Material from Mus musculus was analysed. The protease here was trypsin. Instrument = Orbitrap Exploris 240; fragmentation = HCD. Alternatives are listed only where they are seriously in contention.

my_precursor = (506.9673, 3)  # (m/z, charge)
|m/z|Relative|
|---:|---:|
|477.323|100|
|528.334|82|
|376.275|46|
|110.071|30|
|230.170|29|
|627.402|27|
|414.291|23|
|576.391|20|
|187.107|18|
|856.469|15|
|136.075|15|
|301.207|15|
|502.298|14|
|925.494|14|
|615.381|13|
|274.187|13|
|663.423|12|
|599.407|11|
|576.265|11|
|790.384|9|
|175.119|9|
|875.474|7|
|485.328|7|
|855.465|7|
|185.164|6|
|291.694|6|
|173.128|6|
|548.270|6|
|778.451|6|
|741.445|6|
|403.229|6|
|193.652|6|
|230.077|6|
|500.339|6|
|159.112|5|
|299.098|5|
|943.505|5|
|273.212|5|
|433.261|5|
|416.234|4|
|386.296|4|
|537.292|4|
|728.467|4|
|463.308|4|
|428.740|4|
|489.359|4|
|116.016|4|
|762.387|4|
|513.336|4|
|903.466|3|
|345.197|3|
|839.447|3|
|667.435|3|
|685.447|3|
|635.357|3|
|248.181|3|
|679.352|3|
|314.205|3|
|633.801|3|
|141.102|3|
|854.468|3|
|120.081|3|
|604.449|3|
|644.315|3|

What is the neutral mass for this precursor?
That works out to 1517.880 Da: (m/z − 1.00728) × 3.

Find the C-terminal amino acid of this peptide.
Lysine (K)

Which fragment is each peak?
* 376.28 = y1 +K(+229.16)
* 477.32 = y2 +T
* 576.39 = y3 +V
* 663.42 = y4 +S
* 778.45 = y5 +D
* 301.21 = b1 +(+229.16)-A
* 414.29 = b2 +I
* 528.33 = b3 +N
* 627.40 = b4 +V
* 741.45 = b5 +N
* 856.47 = b6 +D
* 943.51 = b7 +S
* 875.47 = y6-NH3
* 839.45 = b6-NH3
* 925.49 = b7-H2O
* 273.21 = a1
* 386.30 = a2
* 500.34 = a3
* 599.41 = a4
* 159.11 = internal-SV-CO
* 187.11 = internal-SV
* 230.08 = internal-ND
* 230.17 = tag ion

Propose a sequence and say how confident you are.
(+229.16)-AINVNDSVTK(+229.16)
Reliability: 0.99
Also possible: -

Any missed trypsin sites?
Missed sites: 0.

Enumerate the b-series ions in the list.
b1, b2, b3, b4, b5, b6 and b7.

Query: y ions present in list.
y1, y2, y3, y4 and y5.

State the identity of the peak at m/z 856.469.
Ion: b6. m/z: 856.469. Corresponds to the first 6 residues (AINVND), charge 1+.